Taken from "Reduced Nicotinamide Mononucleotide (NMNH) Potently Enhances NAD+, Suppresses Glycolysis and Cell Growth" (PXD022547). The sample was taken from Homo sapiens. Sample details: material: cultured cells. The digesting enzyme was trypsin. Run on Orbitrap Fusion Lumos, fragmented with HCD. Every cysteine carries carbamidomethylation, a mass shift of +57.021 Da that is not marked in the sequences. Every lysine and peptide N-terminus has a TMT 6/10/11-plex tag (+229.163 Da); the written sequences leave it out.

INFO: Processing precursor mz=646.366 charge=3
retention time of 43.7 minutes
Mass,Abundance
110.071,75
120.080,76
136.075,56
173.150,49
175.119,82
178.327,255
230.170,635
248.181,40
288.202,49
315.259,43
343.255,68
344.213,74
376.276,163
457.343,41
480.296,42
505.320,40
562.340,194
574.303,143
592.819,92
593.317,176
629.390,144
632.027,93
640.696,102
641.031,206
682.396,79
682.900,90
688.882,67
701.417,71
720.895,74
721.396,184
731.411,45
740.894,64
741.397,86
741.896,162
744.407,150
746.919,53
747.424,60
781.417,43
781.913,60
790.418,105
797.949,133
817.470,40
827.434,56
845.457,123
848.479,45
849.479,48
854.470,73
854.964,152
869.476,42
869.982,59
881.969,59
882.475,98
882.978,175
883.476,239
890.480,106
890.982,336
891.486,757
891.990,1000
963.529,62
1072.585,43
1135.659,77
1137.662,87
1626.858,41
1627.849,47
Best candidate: NTEAVTLNFRGEK (99%)
Modified residues: only the fixed ones
Molecular formula: C79[13C]8H143N21[15N]2O26
Calculated mass: 1936.0784 Da
Share of listed intensity explained: 30%
Bond coverage: 9 of 12
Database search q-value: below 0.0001
Source protein: Cleavage and polyadenylation specificity factor subunit 3 (CPSF3, Q9UKF6)
Location: 450-462
Species: Homo sapiens
Order not fixed by the main ion series: A4-V5, L7-N8, F9-R10
Fragment assignments:
230.170  whole tag
641.031  precursor-NH3+++ M+1
562.340  y3+
376.276  y1+
744.407  b5+
574.303  b3+
845.457  b6+
640.696  precursor-NH3+++
682.900  y10++ M+1
682.396  y10++
120.080  immonium F
344.213  b1+
701.417  y4-NH3+
781.913  b12++ M+1
747.424  y11++ M+1
746.919  y11++
849.479  y5-NH3+ M+1
848.479  y5-NH3+
1072.585  b8+
781.417  b12++
505.320  y2+